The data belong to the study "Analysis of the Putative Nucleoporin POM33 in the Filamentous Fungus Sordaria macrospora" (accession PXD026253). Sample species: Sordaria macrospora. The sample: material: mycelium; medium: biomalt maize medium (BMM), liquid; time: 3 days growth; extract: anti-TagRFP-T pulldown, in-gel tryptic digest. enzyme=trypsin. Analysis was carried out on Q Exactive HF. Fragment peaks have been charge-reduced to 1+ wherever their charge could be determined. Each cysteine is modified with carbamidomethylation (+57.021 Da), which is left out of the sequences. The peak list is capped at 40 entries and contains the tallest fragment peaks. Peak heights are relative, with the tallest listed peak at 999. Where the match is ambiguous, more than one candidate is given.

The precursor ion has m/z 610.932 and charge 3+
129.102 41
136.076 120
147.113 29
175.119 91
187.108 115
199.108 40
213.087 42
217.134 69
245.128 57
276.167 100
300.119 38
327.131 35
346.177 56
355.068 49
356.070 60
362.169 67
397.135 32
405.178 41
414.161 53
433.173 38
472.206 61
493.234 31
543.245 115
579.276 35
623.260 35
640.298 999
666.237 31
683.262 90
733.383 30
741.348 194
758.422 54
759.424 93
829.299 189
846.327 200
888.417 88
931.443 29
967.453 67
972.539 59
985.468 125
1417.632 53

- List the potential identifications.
  SPDNPN(+0.98)GYPFTPACHR, probability 0.85

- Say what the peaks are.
  175.12  y1 +R
472.21  y3 +CH
543.25  y4 +A
640.30  y5 +P
741.35  y6 +T
888.42  y7 +F
985.47  y8 +P
493.23  y8++
1417.63  y12
300.12  b3 +SPD
414.16  b4 +N
683.26  b7 +PN(+0.98)G
846.33  b8 +Y
362.17  y6-H2O++
967.45  y8-H2O
397.14  b4-NH3
666.24  b7-NH3
829.30  b8-NH3
199.11  internal TP
213.09  internal PD
217.13  internal PF-CO
245.13  internal PF
327.13  internal PDN
346.18  internal PFT
433.17  internal PN(+0.98)GY
136.08  immonium Y

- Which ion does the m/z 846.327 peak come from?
  The peak at m/z 846.327 belongs to b8, i.e. the first 8 residues (SPDNPNGY), charge 1+.